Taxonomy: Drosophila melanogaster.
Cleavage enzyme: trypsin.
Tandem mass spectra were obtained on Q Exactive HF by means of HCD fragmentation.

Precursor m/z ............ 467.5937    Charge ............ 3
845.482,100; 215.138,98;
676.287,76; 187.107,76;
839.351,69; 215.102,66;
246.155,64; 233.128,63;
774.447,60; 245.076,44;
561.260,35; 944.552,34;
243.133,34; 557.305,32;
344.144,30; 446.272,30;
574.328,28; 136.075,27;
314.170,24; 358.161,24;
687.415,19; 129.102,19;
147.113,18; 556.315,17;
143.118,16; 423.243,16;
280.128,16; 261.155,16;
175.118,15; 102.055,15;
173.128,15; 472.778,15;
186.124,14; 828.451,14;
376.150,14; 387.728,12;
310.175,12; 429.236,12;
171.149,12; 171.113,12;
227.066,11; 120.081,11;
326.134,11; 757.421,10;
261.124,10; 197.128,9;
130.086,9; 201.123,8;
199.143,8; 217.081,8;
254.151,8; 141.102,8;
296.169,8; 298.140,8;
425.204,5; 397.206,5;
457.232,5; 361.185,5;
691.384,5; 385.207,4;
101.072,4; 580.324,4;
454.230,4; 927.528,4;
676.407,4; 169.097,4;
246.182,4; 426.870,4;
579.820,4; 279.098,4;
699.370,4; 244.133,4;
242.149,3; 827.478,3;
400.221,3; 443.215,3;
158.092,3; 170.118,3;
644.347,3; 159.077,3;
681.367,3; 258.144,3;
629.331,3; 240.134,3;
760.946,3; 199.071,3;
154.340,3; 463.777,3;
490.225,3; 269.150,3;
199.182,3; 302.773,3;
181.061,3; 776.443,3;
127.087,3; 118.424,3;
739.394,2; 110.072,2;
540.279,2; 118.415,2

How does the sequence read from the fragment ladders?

The precursor has m/z 467.5937 and charge 3+, which gives a neutral mass of 1399.759 Da.

Take water plus a proton (19.018) as the start and read the y series from the C-terminus:
y1 147.113: +128.095 = K
y2 261.155: +114.042 = N
y3 446.272: +185.117 = K(+57.02)
y4 574.328: +128.056 = Q
y5 687.415: +113.087 = L/I
y6 774.447: +87.032 = S
y7 845.482: +71.035 = A
y8 944.552: +99.070 = V
Mass difference, last y ion to MH+: 456.21 = an unread stretch

From the N-terminus, the b series, with one proton (1.007) as its origin:
b2 243.133: +242.126 = a gap (could be E + L/I, or K + N, in either order)
b3 358.161: +115.028 = D
b4 457.232: +99.071 = V

Reading, N- to C-terminus: <gap 242.126>DVVASLQK(cam)NK (unresolved stretches are given as masses). L stands for leucine or isoleucine, which have the same mass.

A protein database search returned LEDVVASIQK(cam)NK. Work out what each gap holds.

The gap of 242.126 is LE, calculated 242.127.
Peptide mass: 1399.767 Da (calculated).

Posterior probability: 0.90
Fragment annotation: imm. Q at 101.072, imm. E at 102.055, y_1-H2O at 129.102, y_1-NH3 at 130.086, y_1 at 147.113, a_2 at 215.138, internal VAS-H2O at 240.134, b_2 at 243.133, internal VAS at 258.144, y_2 at 261.155, internal DVV at 314.170, internal EDV-H2O at 326.134, internal EDV at 344.144, b_3 at 358.161, internal DVVA at 385.207, y_6²⁺ at 387.728, internal ASIQ at 400.221, y_7²⁺ at 423.243, a_4 at 429.236, internal EDVV at 443.215, y_3 at 446.272, b_4 at 457.232, y_8-H2O²⁺ at 463.777, y_8²⁺ at 472.778, y_4-H2O at 556.315, y_4-NH3 at 557.305, y_4 at 574.328, y_10²⁺ at 579.820, y_10²⁺+i at 580.324, y_11²⁺ at 644.347, y_5 at 687.415, y_6-NH3 at 757.421, y_6 at 774.447, y_7-H2O at 827.478, y_7-NH3 at 828.451, y_7 at 845.482, y_8-NH3 at 927.528, y_8 at 944.552